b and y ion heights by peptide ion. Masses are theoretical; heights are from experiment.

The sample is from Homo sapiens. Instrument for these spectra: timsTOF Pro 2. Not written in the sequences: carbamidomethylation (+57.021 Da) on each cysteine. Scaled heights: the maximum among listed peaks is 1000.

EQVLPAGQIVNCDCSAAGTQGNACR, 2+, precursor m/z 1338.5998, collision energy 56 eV
[
357.177 676 (b3)
470.261 1000 (b4)
577.251 962 (y5)
638.351 933 (b6)
705.310 286 (y6)
863.379 867 (y8)
934.416 571 (y9)
936.515 381 (b9)
1005.453 581 (y10)
1035.583 581 (b10)
1252.516 791 (y12)
]

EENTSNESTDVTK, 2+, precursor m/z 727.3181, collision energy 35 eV
[
259.092 1000 (b2)
650.336 971 (y6)
893.421 684 (y8)
980.453 777 (y9)
1081.501 475 (y10)
]

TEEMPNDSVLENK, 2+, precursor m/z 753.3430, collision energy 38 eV
[
231.098 668 (b2)
360.140 1000 (b3)
390.198 740 (y3)
491.181 561 (b4)
503.282 515 (y4)
689.383 633 (y6)
804.410 771 (y7)
918.453 428 (y8)
1015.505 796 (y9)
1146.546 714 (y10)
1275.589 428 (y11)
1404.631 357 (y12)
]